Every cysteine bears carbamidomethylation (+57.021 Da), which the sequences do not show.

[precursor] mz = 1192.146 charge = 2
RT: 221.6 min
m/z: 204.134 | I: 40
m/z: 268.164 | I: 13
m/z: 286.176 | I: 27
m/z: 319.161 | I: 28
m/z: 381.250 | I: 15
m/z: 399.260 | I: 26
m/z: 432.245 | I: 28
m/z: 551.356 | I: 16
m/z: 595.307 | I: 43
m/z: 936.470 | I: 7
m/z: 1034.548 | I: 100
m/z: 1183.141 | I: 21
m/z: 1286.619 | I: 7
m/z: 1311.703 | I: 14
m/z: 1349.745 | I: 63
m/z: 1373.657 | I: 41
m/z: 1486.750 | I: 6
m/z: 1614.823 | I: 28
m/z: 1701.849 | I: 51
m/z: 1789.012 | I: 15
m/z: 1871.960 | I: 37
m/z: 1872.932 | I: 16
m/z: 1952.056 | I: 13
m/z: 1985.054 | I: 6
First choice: ALTILGLSGALSHDPSAALYIDGK
Certainty: 99%
Monoisotopic mass: 2382.2795 Da
Matched intensity: 95%
Cleavages seen: 13 of 23
Protein: Carbamoyltransferase (PP_4944, Q88D83)
Protein positions: 2-25
Species: Pseudomonas putida
Observed mass: 2382.277 Da
Explained peaks:
1034.548,y10
1349.745,b14
1701.849,y17
595.307,y5
1373.657,y13
204.134,y2
1871.960,y19
319.161,y3
432.245,y4
1614.823,y16
286.176,b3
399.260,b4
1183.141,precursor-H2O++
551.356,b6-H2O
1789.012,b19
381.250,b4-H2O
1952.056,b20
268.164,b3-H2O
936.470,y19++
1286.619,y12
1486.750,y14
1985.054,y20

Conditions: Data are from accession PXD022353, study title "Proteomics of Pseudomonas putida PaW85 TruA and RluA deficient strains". Sample origin: Pseudomonas putida KT2440. Sample details: strain: PaW85 (KT2440 isogenic); material: whole cells; genotype: truA deletion; medium: M9 glucose + casamino acids; time: mid-log phase. Protein cleavage by trypsin. These spectra were measured on LTQ Orbitrap XL.